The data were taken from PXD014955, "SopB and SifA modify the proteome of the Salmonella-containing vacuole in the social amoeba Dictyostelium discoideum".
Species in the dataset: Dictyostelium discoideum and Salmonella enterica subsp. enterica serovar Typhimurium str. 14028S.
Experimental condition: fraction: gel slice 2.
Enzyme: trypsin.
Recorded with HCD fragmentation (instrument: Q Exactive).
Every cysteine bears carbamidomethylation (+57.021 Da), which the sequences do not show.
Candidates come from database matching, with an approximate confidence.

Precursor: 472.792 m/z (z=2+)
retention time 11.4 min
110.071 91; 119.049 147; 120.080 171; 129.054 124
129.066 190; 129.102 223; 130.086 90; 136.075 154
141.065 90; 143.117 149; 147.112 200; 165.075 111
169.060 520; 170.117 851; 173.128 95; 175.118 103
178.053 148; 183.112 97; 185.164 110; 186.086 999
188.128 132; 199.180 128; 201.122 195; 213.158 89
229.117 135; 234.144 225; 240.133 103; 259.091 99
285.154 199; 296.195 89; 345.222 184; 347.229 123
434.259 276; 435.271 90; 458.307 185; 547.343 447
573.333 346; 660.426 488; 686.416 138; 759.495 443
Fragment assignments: y1 +K at 147.112, y2 +S at 234.144, y3 +L at 347.229, y4 +S at 434.259, y5 +L at 547.343, y6 +I at 660.426, y7 +V at 759.495, b2 +GQ at 186.086, b3 +V at 285.154, y1-H2O at 129.102, y1-NH3 at 130.086, y8-H2O++ at 435.271, b2-NH3 at 169.060, internal LS-CO at 173.128, internal LS-H2O at 183.112, internal VI-CO at 185.164, internal LS at 201.122, internal VI at 213.158
Best match: GQVILSLSK (prob. 99%)
Elemental formula: C42H77N11O13; Intensity explained: 56%; Organism: Dictyostelium discoideum; Measured neutral mass: 943.569 Da; Order taken from the database: G1-Q2